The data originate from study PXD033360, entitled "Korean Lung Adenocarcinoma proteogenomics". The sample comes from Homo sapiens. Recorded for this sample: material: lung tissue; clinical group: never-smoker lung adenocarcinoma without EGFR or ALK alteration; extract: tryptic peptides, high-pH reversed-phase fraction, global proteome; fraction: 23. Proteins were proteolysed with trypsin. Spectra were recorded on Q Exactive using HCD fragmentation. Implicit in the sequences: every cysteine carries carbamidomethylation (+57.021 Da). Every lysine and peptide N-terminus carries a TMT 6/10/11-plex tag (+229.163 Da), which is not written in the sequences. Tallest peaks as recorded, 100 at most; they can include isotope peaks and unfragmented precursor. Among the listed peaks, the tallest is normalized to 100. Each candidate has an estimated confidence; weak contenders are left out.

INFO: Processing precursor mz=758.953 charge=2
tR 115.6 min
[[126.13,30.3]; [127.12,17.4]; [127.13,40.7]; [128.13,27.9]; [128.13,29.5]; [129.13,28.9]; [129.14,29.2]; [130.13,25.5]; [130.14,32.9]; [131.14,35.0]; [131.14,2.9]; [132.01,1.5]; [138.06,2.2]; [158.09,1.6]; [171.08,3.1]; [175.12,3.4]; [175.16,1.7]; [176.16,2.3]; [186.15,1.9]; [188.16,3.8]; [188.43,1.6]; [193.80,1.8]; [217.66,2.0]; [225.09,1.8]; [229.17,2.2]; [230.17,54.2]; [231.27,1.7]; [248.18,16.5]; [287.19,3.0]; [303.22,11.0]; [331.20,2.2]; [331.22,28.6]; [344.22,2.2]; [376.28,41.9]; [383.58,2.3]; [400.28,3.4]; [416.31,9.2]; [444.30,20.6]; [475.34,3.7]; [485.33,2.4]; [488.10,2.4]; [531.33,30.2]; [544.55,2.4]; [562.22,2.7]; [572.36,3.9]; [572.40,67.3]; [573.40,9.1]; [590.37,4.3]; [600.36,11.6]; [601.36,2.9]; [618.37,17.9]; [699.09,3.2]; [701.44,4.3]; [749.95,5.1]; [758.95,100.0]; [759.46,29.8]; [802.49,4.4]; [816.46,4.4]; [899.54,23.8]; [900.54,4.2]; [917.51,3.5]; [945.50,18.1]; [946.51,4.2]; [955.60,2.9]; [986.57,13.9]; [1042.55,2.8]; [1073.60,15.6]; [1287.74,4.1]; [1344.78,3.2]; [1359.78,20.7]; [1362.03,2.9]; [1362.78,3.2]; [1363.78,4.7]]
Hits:
* TLSSPTEPVK, probability 99%
Mods: only the fixed ones
Monoisotopic mass: 1515.8914 Da
Intensity explained: 88%
Bonds covered: 9 of 9
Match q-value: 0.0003
Organism: Homo sapiens
Precursor neutral mass: 1515.891 Da
Residues the ladder does not order: none
What each peak is: 758.95 [precursor++]; 572.40 [y3]; 230.17 [cleaved tag]; 376.28 [y1]; 127.13 [tag reporter]; 131.14 [tag reporter]; 130.14 [tag reporter]; 126.13 [tag reporter]; 531.33 [b3]; 759.46 [precursor++ M+1]; 128.13 [tag reporter]; 129.14 [tag reporter]; 129.13 [tag reporter]; 331.22 [b1]; 128.13 [tag reporter]; 130.13 [tag reporter]; 899.54 [y6]; 444.30 [b2]; 945.50 [b7]; 618.37 [b4]; 127.12 [tag reporter]; 1073.60 [y8]; 986.57 [y7]; 600.36 [b4-H2O]; 303.22 [a1]; 416.31 [a2]; 573.40 [y3 M+1]; 749.95 [precursor-H2O++]; 816.46 [b6]; 802.49 [y5]; 590.37 [a4]; 701.44 [y4]; 946.51 [b7 M+1]; 900.54 [y6 M+1]; 475.34 [y2]; 917.51 [a7]; 601.36 [b4-H2O M+1]; 131.14 [tag reporter]; 1042.55 [b8]